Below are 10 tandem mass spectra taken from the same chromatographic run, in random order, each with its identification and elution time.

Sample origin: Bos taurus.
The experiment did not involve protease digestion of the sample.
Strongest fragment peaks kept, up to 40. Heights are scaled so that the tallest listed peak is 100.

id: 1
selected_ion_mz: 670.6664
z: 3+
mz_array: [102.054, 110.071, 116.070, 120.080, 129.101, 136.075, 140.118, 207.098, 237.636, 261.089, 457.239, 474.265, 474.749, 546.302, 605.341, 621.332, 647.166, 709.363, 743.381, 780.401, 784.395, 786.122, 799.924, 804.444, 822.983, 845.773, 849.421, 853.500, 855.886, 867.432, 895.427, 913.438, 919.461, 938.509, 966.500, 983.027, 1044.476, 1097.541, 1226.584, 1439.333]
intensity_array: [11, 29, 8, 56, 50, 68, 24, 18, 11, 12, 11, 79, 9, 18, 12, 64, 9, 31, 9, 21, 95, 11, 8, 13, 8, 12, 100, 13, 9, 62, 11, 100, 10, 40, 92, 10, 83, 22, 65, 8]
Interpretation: REFLYASVMEYFPTTR
ID confidence: 99%
Marked peaks:
- y4, 474.265
- y4²⁺, 237.636
- y5 +F, 621.332
- y6 +Y, 784.395
- y7 +E, 913.438
- y8 +M, 1044.476
- b4, 546.302
- b5 +Y, 709.363
- b6 +A, 780.401
- b7 +S, 867.432
- b8 +V, 966.500
- b9 +M, 1097.541
- b10 +E, 1226.584
- y4-NH3, 457.239
- y7-H2O, 895.427
- b7-H2O, 849.421
- b8-H2O²⁺, 474.749
- a8, 938.509
- internal-ME, 261.089
- imm. E, 102.054
- imm. F, 120.080
- imm. Y, 136.075
RT: 66.6 min

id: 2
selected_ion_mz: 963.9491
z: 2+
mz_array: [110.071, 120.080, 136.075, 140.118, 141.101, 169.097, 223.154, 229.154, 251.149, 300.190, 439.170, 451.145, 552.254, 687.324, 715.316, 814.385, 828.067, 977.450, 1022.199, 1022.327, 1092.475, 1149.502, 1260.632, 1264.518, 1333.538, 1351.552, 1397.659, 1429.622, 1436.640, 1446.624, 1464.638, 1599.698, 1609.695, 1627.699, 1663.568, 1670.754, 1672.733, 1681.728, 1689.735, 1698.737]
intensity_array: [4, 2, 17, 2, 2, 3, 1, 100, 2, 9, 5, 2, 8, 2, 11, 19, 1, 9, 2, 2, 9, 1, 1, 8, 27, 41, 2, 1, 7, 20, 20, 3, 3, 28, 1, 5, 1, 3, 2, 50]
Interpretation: WDHLYVYDGDSIYAPL
ID confidence: 99%
Marked peaks:
- y2 +PL, 229.154
- y3 +A, 300.190
- b3 +WDH, 439.170
- b4 +L, 552.254
- b5 +Y, 715.316
- b6 +V, 814.385
- b7 +Y, 977.450
- b8 +D, 1092.475
- b9 +G, 1149.502
- b10 +D, 1264.518
- b11 +S, 1351.552
- b12 +I, 1464.638
- b13 +Y, 1627.699
- b14 +A, 1698.737
- b11-H2O, 1333.538
- b12-H2O, 1446.624
- b13-H2O, 1609.695
- a5, 687.324
- a12, 1436.640
- a13, 1599.698
- internal-AP-CO, 141.101
- internal-AP, 169.097
- internal-HL-CO, 223.154
- internal-HL, 251.149
- internal-YDGD, 451.145
- imm. H, 110.071
- imm. Y, 136.075
RT: 74.3 min

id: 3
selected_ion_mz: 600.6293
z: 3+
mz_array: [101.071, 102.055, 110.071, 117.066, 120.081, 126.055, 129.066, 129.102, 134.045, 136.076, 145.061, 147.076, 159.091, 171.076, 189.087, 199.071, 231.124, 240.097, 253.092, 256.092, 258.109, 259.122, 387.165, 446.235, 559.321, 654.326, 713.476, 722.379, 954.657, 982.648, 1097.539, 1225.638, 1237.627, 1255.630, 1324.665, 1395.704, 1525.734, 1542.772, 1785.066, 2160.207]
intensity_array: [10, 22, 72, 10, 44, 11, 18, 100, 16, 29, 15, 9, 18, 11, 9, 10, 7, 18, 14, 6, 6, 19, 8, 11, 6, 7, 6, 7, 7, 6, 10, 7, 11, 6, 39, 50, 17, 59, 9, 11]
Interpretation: EQFASMRDLYIKNGQ
ID confidence: 99%
Marked peaks:
- y1 +Q, 147.076
- y4 +KNG, 446.235
- y5 +I, 559.321
- y6 +Y, 722.379
- y10, 1237.627
- y11 +S, 1324.665
- y12 +A, 1395.704
- y13 +F, 1542.772
- b2 +EQ, 258.109
- y1-H2O, 129.066
- y11-NH3²⁺, 654.326
- y13-NH3, 1525.734
- b2-H2O, 240.097
- b3-H2O, 387.165
- a1, 102.055
- imm. Q, 101.071
- imm. F, 120.081
- imm. Y, 136.076
RT: 47.6 min

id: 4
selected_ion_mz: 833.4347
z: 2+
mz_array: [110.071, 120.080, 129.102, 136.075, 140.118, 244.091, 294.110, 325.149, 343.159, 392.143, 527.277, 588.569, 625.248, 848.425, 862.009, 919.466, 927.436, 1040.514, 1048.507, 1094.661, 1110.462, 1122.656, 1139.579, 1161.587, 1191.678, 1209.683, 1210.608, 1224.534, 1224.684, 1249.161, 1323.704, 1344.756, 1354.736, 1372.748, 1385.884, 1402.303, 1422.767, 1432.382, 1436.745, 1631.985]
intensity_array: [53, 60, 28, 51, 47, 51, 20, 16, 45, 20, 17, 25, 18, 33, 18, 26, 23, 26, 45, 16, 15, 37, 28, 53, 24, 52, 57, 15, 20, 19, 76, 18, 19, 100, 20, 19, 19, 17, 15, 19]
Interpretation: ENVLAVIRNISYMSG
ID confidence: 99%
Marked peaks:
- y3 +MSG, 294.110
- y8, 927.436
- y9 +I, 1040.514
- y10 +V, 1139.579
- y11 +A, 1210.608
- y12 +L, 1323.704
- y13 +V, 1422.767
- b2 +EN, 244.091
- b3 +V, 343.159
- b5 +LA, 527.277
- b10, 1122.656
- b11 +S, 1209.683
- b12 +Y, 1372.748
- b3-H2O, 325.149
- b11-H2O, 1191.678
- b12-H2O, 1354.736
- a10, 1094.661
- a12, 1344.756
- imm. Y, 136.075
RT: 76.2 min

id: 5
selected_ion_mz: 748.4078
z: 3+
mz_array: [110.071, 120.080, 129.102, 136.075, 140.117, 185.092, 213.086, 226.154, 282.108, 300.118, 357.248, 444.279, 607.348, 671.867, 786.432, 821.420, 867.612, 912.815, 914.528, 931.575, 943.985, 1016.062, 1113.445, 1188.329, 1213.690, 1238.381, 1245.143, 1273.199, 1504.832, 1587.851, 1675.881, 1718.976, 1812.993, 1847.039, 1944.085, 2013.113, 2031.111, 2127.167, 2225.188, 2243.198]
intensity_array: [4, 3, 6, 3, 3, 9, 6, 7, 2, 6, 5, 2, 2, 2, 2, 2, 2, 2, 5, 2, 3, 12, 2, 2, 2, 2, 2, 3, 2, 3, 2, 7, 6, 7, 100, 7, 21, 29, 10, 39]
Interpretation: DPSPQTIYKWIKDNISPKL
ID confidence: 99%
Marked peaks:
- y3 +PKL, 357.248
- y4 +S, 444.279
- y7 +DNI, 786.432
- y8 +K, 914.528
- y10 +WI, 1213.690
- y10²⁺, 607.348
- y12 +YK, 1504.832
- y14 +TI, 1718.976
- y15 +Q, 1847.039
- y16 +P, 1944.085
- y17 +S, 2031.111
- y17²⁺, 1016.062
- b2 +DP, 213.086
- b3 +S, 300.118
- b16²⁺, 943.985
- y17-H2O, 2013.113
- b3-H2O, 282.108
- a2, 185.092
- precursor, 2243.198
- internal-PK, 226.154
- imm. Y, 136.075
RT: 75.3 min

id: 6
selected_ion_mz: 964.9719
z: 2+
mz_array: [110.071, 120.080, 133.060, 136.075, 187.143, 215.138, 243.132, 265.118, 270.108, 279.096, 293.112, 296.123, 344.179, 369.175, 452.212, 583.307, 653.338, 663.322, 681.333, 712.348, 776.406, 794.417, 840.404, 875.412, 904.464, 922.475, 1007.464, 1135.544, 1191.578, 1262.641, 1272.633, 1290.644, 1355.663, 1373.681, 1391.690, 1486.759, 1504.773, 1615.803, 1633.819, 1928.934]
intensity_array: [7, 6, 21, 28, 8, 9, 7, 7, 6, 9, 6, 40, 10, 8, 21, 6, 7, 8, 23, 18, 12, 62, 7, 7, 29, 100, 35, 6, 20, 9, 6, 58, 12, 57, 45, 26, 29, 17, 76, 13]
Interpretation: EHGPFLIQPDGVTLEYN
ID confidence: 99%
Marked peaks:
- y1 +N, 133.060
- y2 +Y, 296.123
- y9, 1007.464
- b6, 681.333
- b7 +I, 794.417
- b8 +Q, 922.475
- b11 +PDG, 1191.578
- b12 +V, 1290.644
- b13 +T, 1391.690
- b14 +L, 1504.773
- b15 +E, 1633.819
- y2-NH3, 279.096
- b6-H2O, 663.322
- b7-H2O, 776.406
- b8-H2O, 904.464
- b12-H2O, 1272.633
- b13-H2O, 1373.681
- b14-H2O, 1486.759
- b15-H2O, 1615.803
- a6, 653.338
- a12, 1262.641
- precursor, 1928.934
- internal-TL-CO, 187.143
- internal-TL, 215.138
- internal-LE, 243.132
- internal-EY-CO, 265.118
- internal-PDG, 270.108
- internal-EY, 293.112
- internal-TLE, 344.179
- internal-PDGV, 369.175
- internal-PDGVTL, 583.307
- imm. H, 110.071
- imm. F, 120.080
- imm. Y, 136.075
RT: 68.1 min

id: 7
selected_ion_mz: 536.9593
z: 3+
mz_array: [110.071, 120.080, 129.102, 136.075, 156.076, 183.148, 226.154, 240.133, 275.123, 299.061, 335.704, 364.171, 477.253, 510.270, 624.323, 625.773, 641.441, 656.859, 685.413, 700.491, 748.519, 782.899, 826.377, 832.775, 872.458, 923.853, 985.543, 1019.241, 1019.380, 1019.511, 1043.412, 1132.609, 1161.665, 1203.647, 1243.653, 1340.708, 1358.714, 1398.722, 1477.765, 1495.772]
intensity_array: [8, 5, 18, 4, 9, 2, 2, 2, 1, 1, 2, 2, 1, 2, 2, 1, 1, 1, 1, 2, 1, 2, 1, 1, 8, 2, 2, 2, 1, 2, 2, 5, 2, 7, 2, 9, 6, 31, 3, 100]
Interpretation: LPGFRVLSDFLAHH
ID confidence: 99%
Marked peaks:
- y1 +H, 156.076
- y3 +AH, 364.171
- y4 +L, 477.253
- y5 +F, 624.323
- y7 +SD, 826.377
- y12, 1398.722
- y13 +P, 1495.772
- b6²⁺, 335.704
- b9 +LSD, 985.543
- b10 +F, 1132.609
- y2-H2O, 275.123
- y13-H2O, 1477.765
- a2, 183.148
- imm. H, 110.071
- imm. F, 120.080
RT: 64.6 min

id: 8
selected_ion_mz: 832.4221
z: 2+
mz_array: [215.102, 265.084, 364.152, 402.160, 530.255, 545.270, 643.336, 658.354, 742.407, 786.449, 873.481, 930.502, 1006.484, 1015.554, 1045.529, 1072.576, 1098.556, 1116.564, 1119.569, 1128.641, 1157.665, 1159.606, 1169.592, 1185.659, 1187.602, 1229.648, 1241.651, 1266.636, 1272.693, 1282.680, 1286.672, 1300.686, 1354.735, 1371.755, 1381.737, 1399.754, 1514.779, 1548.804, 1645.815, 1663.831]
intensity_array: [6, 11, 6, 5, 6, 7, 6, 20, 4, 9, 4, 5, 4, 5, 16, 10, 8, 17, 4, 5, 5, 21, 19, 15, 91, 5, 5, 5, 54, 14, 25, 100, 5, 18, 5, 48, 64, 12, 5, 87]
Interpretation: DGPKFLKSGDAAIVDM
ID confidence: 99%
Marked peaks:
- y2 +DM, 265.084
- y3 +V, 364.152
- y10, 1006.484
- y11 +L, 1119.569
- y12 +F, 1266.636
- y15 +GPK, 1548.804
- b5, 545.270
- b6 +L, 658.354
- b7 +K, 786.449
- b8 +S, 873.481
- b9 +G, 930.502
- b10 +D, 1045.529
- b11 +A, 1116.564
- b12 +A, 1187.602
- b13 +I, 1300.686
- b14 +V, 1399.754
- b15 +D, 1514.779
- b11-H2O, 1098.556
- b12-H2O, 1169.592
- b13-H2O, 1282.680
- b14-H2O, 1381.737
- a12, 1159.606
- a13, 1272.693
- a14, 1371.755
- precursor, 1663.831
- internal-VD, 215.102
RT: 55.5 min

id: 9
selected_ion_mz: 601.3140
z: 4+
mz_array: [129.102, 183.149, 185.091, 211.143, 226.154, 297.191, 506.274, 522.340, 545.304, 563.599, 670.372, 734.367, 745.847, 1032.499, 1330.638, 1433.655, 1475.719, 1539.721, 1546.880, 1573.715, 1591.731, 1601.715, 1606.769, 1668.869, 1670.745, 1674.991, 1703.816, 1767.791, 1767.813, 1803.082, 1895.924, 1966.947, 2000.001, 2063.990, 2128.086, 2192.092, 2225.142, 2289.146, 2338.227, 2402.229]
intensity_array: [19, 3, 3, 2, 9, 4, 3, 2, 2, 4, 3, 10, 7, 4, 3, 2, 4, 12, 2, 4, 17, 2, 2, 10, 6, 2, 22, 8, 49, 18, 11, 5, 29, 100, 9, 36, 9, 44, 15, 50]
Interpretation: LPKPAKPMSQMRMATPMLM[Oxidation]RA
ID confidence: 90%
Competing matches: LPKPAKPMSQMRMATPM[Oxidation]LMRA [10%]
Marked peaks for the first candidate:
- y4, 506.274
- y6 +PM, 734.367
- y13, 1539.721
- y15 +PM, 1767.813
- y16 +K, 1895.924
- y17 +A, 1966.947
- y18 +P, 2063.990
- y18²⁺, 1032.499
- y19 +K, 2192.092
- y20 +P, 2289.146
- b2 +LP, 211.143
- b15, 1668.869
- y6-CH4SO, 670.372
- y13-CH4SO, 1475.719
- y14-CH4SO, 1606.769
- y15-CH4SO, 1703.816
- y18-CH4SO, 2000.001
- y19-CH4SO, 2128.086
- y20-CH4SO, 2225.142
- a2, 183.149
- precursor, 2402.229
- internal-PK, 226.154
- internal-KPA, 297.191
- internal-PKPAK, 522.340
RT: 39.8 min

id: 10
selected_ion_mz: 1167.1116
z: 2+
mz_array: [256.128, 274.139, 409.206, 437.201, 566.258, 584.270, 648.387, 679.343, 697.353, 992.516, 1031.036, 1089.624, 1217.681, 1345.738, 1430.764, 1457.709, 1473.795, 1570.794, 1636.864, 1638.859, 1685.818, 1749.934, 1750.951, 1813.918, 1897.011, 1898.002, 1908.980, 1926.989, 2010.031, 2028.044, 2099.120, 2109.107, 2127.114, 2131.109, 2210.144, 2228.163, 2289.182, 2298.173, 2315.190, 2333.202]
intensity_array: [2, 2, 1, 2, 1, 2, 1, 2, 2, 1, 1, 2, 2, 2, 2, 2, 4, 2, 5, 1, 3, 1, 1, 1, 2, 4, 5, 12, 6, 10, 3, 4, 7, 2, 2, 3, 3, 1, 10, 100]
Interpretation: TTAYFLYQQQGRLDKLTVTS
ID confidence: 99%
Marked peaks:
- y6, 648.387
- y10, 1089.624
- y11 +Q, 1217.681
- y12 +Q, 1345.738
- y13 +Q, 1473.795
- y14 +Y, 1636.864
- y15 +L, 1749.934
- y16 +F, 1897.011
- y18 +AY, 2131.109
- b3 +TTA, 274.139
- b4 +Y, 437.201
- b5 +F, 584.270
- b6 +L, 697.353
- b12, 1457.709
- b13 +L, 1570.794
- b14 +D, 1685.818
- b15 +K, 1813.918
- b16 +L, 1926.989
- b17 +T, 2028.044
- b18 +V, 2127.114
- b19 +T, 2228.163
- b3-H2O, 256.128
- b5-H2O, 566.258
- b6-H2O, 679.343
- b16-H2O, 1908.980
- b17-H2O, 2010.031
- b18-H2O, 2109.107
- b19-H2O, 2210.144
- a4, 409.206
- a18, 2099.120
- precursor, 2333.202
- y15 M+1, 1750.951
- y16 M+1, 1898.002
RT: 56.7 min